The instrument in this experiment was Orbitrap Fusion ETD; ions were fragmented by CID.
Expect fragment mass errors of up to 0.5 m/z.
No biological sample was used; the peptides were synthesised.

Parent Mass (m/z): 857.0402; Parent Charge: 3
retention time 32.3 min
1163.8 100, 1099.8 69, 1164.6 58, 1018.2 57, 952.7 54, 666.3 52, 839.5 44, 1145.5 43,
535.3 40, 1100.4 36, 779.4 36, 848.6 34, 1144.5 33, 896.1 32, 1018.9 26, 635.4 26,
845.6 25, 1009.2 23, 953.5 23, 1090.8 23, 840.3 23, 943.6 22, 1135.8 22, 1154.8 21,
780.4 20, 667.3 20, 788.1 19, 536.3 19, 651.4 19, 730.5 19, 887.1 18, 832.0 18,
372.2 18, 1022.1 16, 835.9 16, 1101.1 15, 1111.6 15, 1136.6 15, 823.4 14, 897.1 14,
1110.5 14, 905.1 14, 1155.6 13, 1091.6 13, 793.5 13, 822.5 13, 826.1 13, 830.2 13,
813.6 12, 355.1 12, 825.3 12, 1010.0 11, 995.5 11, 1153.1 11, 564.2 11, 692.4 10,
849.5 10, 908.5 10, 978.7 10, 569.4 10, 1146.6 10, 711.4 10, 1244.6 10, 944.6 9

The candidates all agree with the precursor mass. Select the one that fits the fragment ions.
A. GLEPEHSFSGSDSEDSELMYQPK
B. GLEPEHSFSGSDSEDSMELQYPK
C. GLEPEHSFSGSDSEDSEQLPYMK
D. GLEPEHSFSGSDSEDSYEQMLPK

Result: A, GLEPEHSFSGSDSEDSELMYQPK. Matched b and y ions: 19 for A, 13 for B, 14 for C and 11 for D.

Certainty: very strong
Fragment matches:
355.1  y3-NH3
372.2  y3
535.3  y4
536.3  y4 iso1
666.3  y5
667.3  y5 iso1
730.5  b14²⁺
779.4  y6
780.4  y6 iso1
788.1  b15²⁺
793.5  y14²⁺
822.5  b16-H2O²⁺
887.1  b17-H2O²⁺
896.1  b17²⁺
908.5  y7
952.7  b18²⁺
995.5  y8
1018.2  b19²⁺
1099.8  b20²⁺
1110.5  y9
1135.8  y20²⁺
1163.8  b21²⁺